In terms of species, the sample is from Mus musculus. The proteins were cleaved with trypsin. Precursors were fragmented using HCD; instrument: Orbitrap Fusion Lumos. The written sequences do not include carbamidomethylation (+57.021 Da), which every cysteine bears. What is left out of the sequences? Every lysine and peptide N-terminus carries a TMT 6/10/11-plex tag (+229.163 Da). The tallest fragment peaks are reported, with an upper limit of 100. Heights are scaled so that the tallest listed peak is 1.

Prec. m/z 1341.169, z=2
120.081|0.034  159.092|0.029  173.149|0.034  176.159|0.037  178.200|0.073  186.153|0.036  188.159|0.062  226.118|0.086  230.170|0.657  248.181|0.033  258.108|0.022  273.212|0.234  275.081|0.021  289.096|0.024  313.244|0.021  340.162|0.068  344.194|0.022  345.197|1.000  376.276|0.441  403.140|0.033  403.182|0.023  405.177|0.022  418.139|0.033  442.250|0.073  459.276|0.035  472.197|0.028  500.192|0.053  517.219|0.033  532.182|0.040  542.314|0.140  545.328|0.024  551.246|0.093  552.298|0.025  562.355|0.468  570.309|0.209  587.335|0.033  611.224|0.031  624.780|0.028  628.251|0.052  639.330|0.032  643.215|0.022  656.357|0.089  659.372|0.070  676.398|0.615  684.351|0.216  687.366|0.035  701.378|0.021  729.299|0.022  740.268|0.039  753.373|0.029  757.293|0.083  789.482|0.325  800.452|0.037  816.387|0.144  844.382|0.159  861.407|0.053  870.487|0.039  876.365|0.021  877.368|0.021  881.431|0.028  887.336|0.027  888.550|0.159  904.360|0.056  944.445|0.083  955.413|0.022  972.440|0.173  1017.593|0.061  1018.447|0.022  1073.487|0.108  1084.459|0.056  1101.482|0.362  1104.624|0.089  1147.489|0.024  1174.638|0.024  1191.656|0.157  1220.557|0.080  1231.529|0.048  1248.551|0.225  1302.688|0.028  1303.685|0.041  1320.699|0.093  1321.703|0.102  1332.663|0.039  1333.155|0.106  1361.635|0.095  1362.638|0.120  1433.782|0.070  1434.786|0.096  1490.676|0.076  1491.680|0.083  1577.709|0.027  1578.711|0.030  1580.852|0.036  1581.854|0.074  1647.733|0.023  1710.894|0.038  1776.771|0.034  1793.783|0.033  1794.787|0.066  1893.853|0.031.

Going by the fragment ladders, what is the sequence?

Since the precursor at m/z 1341.169 has charge 2+, its neutral mass is 2680.323 Da.

Beginning at water plus a proton (19.018), read the y ions from the C-terminus:
y1 376.276: +357.258 = K(+229.16)
y2 562.355: +186.079 = W
y3 676.398: +114.043 = N
y4 789.482: +113.084 = L/I
y5 888.550: +99.068 = V
y6 1017.593: +129.043 = E
y7 1104.624: +87.031 = S
y8 1191.656: +87.032 = S
y9 1320.699: +129.043 = E
y10 1433.782: +113.083 = L/I
y11 1580.852: +147.070 = F
What remains between the final y ion and the whole peptide (MH+)? 1100.48 = a stretch that the mass alone does not identify

b ions read from the N-terminal end; the starting point is a proton (1.007):
b1 345.197: +344.190 = D with the terminal +229.16
b2 442.250: +97.053 = P
b3 570.309: +128.059 = Q
b4 684.351: +114.042 = N
b5 844.382: +160.031 = C(+57.02)
b6 972.440: +128.058 = Q
b7 1101.482: +129.042 = E
b8 1248.551: +147.069 = F
b9 1361.635: +113.084 = L/I
b10 1490.676: +129.041 = E
b11 1577.709: +87.033 = S
b13 1793.783: +216.074 = tentatively D + T, or E + S, order unknown

Matched peptide: DPQNCQEFLESSEVINWK. Calculated mass: 2680.321 Da. The masses do not tell L from I, so that choice is not read from the ladders.

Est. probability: 0.99
Fragment matches: Imm-F at 120.081; Imm-W at 159.092; PQ internal at 226.118; tag ion at 230.170; QE internal at 258.108; NC internal at 275.081; CQ internal at 289.096; PQN internal at 340.162; b(1) at 345.197; y(1) at 376.276; QNC internal at 403.140; SSEV internal at 403.182; QEF internal at 405.177; CQE internal at 418.139; b(2) at 442.250; PQNC internal at 500.192; NCQE internal at 532.182; a(3) at 542.314; y(2)-NH3 at 545.328; b(3)-H2O at 552.298; y(2) at 562.355; b(3) at 570.309; PQNCQ internal at 628.251; a(4) at 656.357; y(3)-NH3 at 659.372; y(3) at 676.398; b(4) at 684.351; PQNCQE internal at 757.293; y(4) at 789.482; a(5) at 816.387; b(5) at 844.382; y(5) at 888.550; a(6) at 944.445; b(6)-NH3 at 955.413; b(6) at 972.440; y(6) at 1017.593; a(7) at 1073.487; b(7)-NH3 at 1084.459; b(7) at 1101.482; y(7) at 1104.624; y(8)-NH3 at 1174.638; y(8) at 1191.656; a(8) at 1220.557; b(8)-NH3 at 1231.529; b(8) at 1248.551; y(9)-H2O at 1302.688; y(9)-H2O isotope at 1303.685; y(9) at 1320.699; y(9) isotope at 1321.703; p-NH3++ at 1332.663; p-NH3++ isotope at 1333.155; b(9) at 1361.635; b(9) isotope at 1362.638; y(10) at 1433.782; y(10) isotope at 1434.786; b(10) at 1490.676; b(10) isotope at 1491.680; b(11) at 1577.709; b(11) isotope at 1578.711; y(11) at 1580.852; b(13)-NH3 at 1776.771; b(13) at 1793.783; b(13) isotope at 1794.787